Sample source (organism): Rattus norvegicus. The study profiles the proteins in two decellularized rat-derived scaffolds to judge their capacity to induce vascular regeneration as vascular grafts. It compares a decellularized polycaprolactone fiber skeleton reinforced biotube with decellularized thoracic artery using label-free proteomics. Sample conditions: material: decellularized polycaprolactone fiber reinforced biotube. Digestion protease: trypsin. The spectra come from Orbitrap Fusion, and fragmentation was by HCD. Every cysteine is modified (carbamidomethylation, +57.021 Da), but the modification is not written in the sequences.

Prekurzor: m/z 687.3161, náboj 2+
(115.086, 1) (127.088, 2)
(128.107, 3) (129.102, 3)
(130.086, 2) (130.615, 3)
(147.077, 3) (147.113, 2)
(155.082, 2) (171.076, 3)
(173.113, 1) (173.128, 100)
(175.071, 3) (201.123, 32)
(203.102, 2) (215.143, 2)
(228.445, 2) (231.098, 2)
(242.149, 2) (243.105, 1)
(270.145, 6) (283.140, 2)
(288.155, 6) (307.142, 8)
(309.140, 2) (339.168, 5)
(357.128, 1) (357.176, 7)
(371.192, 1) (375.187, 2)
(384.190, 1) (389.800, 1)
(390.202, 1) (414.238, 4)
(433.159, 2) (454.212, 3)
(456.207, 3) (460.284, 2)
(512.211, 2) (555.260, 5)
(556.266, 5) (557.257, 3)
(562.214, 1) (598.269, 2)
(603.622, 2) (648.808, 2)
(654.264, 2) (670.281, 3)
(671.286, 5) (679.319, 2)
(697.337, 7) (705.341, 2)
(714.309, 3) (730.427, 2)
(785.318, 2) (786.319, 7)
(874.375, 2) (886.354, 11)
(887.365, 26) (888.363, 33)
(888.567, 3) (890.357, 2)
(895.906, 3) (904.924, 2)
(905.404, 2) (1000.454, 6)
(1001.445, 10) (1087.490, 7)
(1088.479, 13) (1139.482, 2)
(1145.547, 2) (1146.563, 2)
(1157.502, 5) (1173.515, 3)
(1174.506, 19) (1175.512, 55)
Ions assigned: 173.128: a_2, 201.123: b_2, 886.354: y_7, 307.142: y_2, 357.176: b_4-18, 270.145: b_3-18, 288.155: b_3, 555.260: y_4, 454.212: y_3, 1173.515: y_10, 129.102: y_1-18, 670.281: y_5, 785.318: y_6, 375.187: b_4, 147.113: y_1, 433.159: internal TDDT, 130.086: y_1-17
What it could be: {"SISSITDDTFCK": "99%"}
Chemical formula: C57H92N14O23S
Precursor mass error: -0.3 ppm
Explained intensity: 40%
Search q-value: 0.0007
Precursor neutral mass: 1372.618 Da
Peptide ends: one end was not made by the enzyme
Order taken from the database: S1-I2